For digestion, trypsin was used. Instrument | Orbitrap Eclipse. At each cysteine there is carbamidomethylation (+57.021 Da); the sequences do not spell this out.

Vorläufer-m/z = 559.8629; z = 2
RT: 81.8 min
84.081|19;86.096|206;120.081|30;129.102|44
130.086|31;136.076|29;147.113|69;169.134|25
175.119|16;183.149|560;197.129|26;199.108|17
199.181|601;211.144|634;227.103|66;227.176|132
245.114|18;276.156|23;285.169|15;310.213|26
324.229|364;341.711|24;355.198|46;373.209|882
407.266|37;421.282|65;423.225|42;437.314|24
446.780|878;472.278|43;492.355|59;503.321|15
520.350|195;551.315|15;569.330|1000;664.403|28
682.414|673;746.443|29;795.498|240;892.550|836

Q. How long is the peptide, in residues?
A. 10 amino acid residues.

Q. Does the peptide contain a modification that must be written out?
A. None.

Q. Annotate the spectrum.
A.
m/z 84.08: imm(K-NH3)
m/z 86.10: imm(L/I)
m/z 129.10: y1-H2O
m/z 130.09: y1-NH3
m/z 147.11: y1
m/z 169.13: internal-PV-CO
m/z 183.15: internal-IP-CO
m/z 197.13: internal-PV
m/z 199.11: internal-PE-CO
m/z 199.18: a2
m/z 211.14: internal-IP
m/z 227.10: internal-PE
m/z 227.18: b2
m/z 276.16: y2
m/z 285.17: y5++
m/z 310.21: internal-LPV
m/z 324.23: b3
m/z 341.71: y6++
m/z 355.20: y3-H2O
m/z 373.21: y3
m/z 407.27: internal-LPVP
m/z 421.28: internal-PLLP
m/z 423.23: internal-PVPE
m/z 437.31: b4
m/z 446.78: y8++
m/z 472.28: y4
m/z 503.32: y9++
m/z 520.35: internal-PLLPV
m/z 551.32: y5-H2O
m/z 569.33: y5
m/z 664.40: y6-H2O
m/z 682.41: y6
m/z 795.50: y7
m/z 892.55: y8

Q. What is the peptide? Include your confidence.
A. IIPLLPVPEK
Chance of being right: 0.99